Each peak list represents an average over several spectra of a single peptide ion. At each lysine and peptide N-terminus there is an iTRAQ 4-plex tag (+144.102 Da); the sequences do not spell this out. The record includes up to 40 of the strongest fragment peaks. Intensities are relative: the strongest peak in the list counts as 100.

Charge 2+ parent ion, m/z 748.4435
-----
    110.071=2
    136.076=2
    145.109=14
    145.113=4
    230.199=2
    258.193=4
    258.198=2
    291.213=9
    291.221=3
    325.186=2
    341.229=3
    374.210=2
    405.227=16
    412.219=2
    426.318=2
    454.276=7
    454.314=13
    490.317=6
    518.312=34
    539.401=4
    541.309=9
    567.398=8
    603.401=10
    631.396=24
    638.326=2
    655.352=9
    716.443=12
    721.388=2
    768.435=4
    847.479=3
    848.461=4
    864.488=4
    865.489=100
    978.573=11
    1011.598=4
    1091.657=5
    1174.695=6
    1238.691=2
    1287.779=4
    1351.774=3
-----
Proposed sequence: LM(ox)LIPLNSYK
Conf.: 99%
PTMs: oxidation on M2; Matched intensity: 91%; Taxon: Plasmodium falciparum; Order not fixed by the main ion series: none
What each peak is:
| m/z | ion |
|---|---|
| 865.489 | y6 |
| 518.312 | b3 |
| 631.396 | b4 |
| 405.227 | b2 |
| 145.109 | cleaved tag |
| 454.314 | b3-CH4SO |
| 716.443 | p-CH4SO 2+ |
| 978.573 | y7 |
| 603.401 | a4 |
| 541.309 | y3 |
| 655.352 | y4 |
| 291.213 | y1 |
| 567.398 | b4-CH4SO |
| 454.276 | y2 |
| 1174.695 | y9-CH4SO |
| 490.317 | a3 |
| 1091.657 | y8 |
| 768.435 | y5 |
| 848.461 | y6-NH3 |
| 258.193 | b1 |
| 847.479 | y6-H2O |
| 341.229 | b2-CH4SO |
| 374.210 | int M(ox)LI |
| 230.199 | a1 |
| 412.219 | int PLNS |
| 136.076 | imm. Y |
| 325.186 | int PLN |
| 1238.691 | y9 |
| 638.326 | y4-NH3 |

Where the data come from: Taxon: Plasmodium falciparum. Fragmentation | HCD.